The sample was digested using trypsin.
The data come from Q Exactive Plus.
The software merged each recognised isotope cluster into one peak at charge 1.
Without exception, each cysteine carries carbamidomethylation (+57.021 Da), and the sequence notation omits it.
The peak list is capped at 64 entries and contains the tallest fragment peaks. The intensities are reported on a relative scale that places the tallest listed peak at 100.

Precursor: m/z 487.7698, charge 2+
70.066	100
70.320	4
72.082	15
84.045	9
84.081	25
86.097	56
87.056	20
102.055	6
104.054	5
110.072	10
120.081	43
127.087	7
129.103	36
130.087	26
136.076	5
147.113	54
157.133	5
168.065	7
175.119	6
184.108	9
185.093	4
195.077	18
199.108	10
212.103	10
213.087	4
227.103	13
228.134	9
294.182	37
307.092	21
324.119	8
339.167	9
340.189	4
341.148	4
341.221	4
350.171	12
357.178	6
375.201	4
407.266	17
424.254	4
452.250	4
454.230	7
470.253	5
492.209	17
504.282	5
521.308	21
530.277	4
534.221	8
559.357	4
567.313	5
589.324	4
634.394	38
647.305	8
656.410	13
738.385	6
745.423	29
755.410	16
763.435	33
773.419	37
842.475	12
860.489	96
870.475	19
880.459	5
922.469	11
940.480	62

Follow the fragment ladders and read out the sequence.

Precursor (2+) at m/z 487.7698: neutral mass 973.525 Da.

y ions, from the C-terminus, starting at water plus a proton (19.018):
y1 147.113: +128.095 = K
y2 294.182: +147.069 = F
y3 407.266: +113.084 = L/I
y4 521.308: +114.042 = N
y5 634.394: +113.086 = L/I
y6 763.435: +129.041 = E
y7 860.489: +97.054 = P
Whole peptide (MH+) minus the last y ion: 114.04 = N

b series, reading in from the N-terminus, initial value a proton (1.007):
b2 212.103: +211.096 = a gap that fits N + P (order open)
b3 341.148: +129.045 = E
b4 454.230: +113.082 = L/I

Peptide matched to the spectrum: NPELNLFK, computed mass 973.523 Da. The ladders do not distinguish L from I.

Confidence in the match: 99%
Peak assignments: 147.113 [y1] | 294.182 [y2] | 407.266 [y3] | 521.308 [y4] | 634.394 [y5] | 763.435 [y6] | 860.489 [y7] | 212.103 [b2] | 341.148 [b3] | 454.230 [b4] | 129.103 [y1-H2O] | 130.087 [y1-NH3] | 504.282 [y4-NH3] | 745.423 [y6-H2O] | 842.475 [y7-H2O] | 195.077 [b2-NH3] | 324.119 [b3-NH3] | 87.056 [a1] | 184.108 [a2] | 199.108 [internal PE-CO] | 227.103 [internal PE] | 228.134 [internal LN] | 339.167 [internal ELN-H2O] | 340.189 [internal PEL] | 341.221 [internal LNL] | 357.178 [internal ELN] | 375.201 [internal NLF] | 567.313 [internal PELNL] | 70.066 [imm(P)] | 84.045 [imm(E-H2O)] | 84.081 [imm(K-NH3)] | 86.097 [imm(L/I)] | 102.055 [imm(E)] | 120.081 [imm(F)]